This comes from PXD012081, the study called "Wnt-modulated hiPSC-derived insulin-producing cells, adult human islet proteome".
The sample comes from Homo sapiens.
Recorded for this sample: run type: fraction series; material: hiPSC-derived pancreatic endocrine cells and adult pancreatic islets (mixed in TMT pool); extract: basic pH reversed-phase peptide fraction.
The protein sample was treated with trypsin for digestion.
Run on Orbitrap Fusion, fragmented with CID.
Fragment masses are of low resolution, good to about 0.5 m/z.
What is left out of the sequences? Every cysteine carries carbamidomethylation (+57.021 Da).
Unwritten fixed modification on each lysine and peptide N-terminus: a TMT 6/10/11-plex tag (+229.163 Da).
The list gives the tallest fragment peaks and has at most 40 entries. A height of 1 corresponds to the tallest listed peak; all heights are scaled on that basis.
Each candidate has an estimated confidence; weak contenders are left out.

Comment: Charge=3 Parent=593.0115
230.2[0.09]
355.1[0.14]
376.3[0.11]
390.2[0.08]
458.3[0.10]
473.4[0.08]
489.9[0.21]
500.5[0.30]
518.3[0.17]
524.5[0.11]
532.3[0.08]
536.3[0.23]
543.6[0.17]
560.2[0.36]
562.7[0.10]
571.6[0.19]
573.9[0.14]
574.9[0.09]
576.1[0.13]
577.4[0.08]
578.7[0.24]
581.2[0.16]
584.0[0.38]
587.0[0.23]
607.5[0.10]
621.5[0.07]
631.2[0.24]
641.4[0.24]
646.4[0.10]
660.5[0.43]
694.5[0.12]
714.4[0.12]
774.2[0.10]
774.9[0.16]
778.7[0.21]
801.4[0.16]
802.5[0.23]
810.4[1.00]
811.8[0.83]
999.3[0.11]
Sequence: CQIFPSKPVSR
Reliability: 0.99
Next best: n/a
Modified residues: only the fixed ones
Formula: C74[13C]8H135N19[15N]2O20S
Theoretical neutral mass: 1776.0122 Da
Precursor error: +0.3 ppm
Backbone bonds with an ion: 5 of 10
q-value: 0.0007
From protein: Protein cereblon (CRBN, Q96SW2)
Position in protein: 205-215
Fragment matches:
230.2[0.09] "?"
355.1[0.14] "?"
376.3[0.11] "?"
390.2[0.08] "b1"
458.3[0.10] "y4"
473.4[0.08] "?"
489.9[0.21] "?"
500.5[0.30] "y7^2+"
518.3[0.17] "b2"
524.5[0.11] "?"
532.3[0.08] "?"
536.3[0.23] "?"
543.6[0.17] "?"
560.2[0.36] "?"
562.7[0.10] "?"
571.6[0.19] "?"
573.9[0.14] "y8^2+"
574.9[0.09] "?"
576.1[0.13] "?"
577.4[0.08] "?"
578.7[0.24] "?"
581.2[0.16] "?"
584.0[0.38] "?"
587.0[0.23] "?"
607.5[0.10] "?"
621.5[0.07] "y9-H2O^2+"
631.2[0.24] "?"
641.4[0.24] "?"
646.4[0.10] "?"
660.5[0.43] "b7^2+"
694.5[0.12] "y10^2+"
714.4[0.12] "?"
774.2[0.10] "?"
774.9[0.16] "?"
778.7[0.21] "?"
801.4[0.16] "?"
802.5[0.23] "?"
810.4[1.00] "?"
811.8[0.83] "?"
999.3[0.11] "?"